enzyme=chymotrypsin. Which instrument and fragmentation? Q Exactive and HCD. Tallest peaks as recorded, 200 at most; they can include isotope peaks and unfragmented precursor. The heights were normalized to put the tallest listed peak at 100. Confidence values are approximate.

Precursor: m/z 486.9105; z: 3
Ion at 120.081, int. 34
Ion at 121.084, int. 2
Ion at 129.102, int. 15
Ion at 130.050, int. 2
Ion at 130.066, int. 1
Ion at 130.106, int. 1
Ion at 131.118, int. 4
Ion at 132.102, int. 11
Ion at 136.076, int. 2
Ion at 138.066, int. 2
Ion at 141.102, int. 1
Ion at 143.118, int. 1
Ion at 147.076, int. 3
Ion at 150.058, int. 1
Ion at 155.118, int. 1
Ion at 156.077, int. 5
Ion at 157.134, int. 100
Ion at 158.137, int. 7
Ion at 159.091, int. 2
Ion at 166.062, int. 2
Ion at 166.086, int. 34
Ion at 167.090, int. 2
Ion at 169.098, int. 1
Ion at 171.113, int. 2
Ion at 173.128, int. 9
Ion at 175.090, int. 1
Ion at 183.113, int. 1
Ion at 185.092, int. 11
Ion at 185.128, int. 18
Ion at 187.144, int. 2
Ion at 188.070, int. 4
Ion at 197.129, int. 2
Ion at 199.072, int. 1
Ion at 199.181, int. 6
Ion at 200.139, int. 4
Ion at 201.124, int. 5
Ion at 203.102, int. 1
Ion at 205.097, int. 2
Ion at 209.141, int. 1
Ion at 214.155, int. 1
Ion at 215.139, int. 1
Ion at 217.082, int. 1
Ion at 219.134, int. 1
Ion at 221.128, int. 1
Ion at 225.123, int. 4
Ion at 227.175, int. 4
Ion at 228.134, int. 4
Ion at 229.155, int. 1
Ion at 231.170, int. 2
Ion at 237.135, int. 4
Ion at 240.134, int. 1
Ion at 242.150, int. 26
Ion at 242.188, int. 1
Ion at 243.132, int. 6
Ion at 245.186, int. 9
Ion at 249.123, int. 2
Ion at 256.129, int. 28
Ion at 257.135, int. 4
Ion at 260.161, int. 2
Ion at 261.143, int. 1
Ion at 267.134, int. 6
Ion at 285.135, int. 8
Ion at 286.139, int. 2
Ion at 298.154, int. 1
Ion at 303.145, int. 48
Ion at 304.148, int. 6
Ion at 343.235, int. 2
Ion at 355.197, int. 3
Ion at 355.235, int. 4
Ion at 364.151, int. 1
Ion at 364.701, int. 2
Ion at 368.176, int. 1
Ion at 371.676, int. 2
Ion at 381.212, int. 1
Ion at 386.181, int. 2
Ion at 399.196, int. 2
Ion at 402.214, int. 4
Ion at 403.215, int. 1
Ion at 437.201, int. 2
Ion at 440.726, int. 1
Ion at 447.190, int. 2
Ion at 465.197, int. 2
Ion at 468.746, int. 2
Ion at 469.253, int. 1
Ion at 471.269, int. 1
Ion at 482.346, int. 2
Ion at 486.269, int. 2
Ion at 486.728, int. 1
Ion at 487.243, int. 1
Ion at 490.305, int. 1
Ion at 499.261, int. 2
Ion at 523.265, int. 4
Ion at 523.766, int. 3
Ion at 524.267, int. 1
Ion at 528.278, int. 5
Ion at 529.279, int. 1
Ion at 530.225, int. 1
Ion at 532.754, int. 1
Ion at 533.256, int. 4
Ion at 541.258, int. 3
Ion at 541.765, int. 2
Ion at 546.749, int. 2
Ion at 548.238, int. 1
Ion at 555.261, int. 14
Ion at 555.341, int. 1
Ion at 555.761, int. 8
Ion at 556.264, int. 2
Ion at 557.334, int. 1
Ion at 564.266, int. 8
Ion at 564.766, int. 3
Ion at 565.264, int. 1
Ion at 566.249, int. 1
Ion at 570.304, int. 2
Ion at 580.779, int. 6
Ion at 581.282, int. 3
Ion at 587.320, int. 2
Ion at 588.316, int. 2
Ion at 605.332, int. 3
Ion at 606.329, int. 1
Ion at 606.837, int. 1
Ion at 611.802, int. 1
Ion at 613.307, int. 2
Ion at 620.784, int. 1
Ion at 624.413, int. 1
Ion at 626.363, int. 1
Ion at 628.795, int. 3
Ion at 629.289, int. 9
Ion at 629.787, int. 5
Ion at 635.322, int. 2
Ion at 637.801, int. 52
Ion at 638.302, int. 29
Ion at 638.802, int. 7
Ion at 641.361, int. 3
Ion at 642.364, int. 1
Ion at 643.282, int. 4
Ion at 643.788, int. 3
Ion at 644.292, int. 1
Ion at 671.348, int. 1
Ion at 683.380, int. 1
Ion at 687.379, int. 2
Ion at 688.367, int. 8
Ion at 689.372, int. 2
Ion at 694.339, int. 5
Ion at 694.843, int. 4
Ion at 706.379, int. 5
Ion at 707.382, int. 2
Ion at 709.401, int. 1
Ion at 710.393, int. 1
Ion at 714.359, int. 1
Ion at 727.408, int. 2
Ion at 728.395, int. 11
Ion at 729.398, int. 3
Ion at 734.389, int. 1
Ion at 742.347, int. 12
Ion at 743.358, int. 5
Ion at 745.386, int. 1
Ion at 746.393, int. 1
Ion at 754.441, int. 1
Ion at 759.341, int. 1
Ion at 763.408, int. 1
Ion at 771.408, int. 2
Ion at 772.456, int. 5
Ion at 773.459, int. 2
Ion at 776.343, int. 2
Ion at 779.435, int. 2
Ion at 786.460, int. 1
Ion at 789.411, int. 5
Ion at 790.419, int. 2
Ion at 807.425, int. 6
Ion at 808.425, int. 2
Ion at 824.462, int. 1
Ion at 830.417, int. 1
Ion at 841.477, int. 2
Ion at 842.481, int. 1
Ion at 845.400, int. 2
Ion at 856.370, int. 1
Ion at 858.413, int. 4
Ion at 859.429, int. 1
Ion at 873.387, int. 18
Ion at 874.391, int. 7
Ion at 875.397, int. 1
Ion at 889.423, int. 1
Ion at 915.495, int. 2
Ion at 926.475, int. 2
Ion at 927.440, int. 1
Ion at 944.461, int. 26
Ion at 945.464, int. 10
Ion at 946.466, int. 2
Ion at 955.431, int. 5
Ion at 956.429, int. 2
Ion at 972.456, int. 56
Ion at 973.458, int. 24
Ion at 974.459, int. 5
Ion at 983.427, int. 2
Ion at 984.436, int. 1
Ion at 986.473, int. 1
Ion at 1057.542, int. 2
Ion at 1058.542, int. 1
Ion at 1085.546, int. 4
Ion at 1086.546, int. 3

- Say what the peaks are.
  120.08 Imm-F
121.08 Imm-F iso1
157.13 a(2)
158.14 a(2) iso1
166.09 y(1)
167.09 y(1) iso1
185.13 b(2)
200.14 int(IN-CO)
209.14 int(VH-CO)
228.13 int(IN)
237.14 int(VH)
267.13 y(4)++
285.14 y(2)-H2O
286.14 y(2)-H2O iso1
303.15 y(2)
304.15 y(2) iso1
368.18 int(MVH)
386.18 int(NDR)
402.21 y(3)
403.22 y(3) iso1
499.26 int(INDR)
523.27 y(8)++
523.77 y(8)++ iso1
524.27 y(8)++ iso2
533.26 y(4)
570.30 b(5)
580.78 y(9)++
581.28 y(9)++ iso1
628.80 y(10)-H2O++
629.29 y(10)-NH3++
629.79 y(10)-NH3++ iso1
637.80 y(10)++
638.30 y(10)++ iso1
638.80 y(10)++ iso2
683.38 b(6)
694.34 y(11)++
694.84 y(11)++ iso1
776.34 y(6)
889.42 y(7)
926.48 b(8)

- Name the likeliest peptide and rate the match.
  1. AINDRINEMVHF [99%]

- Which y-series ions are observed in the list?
  y1, y2, y3, y4, y6, y7, y8, y9, y10 and y11.

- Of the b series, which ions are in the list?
  b2, b5, b6 and b8.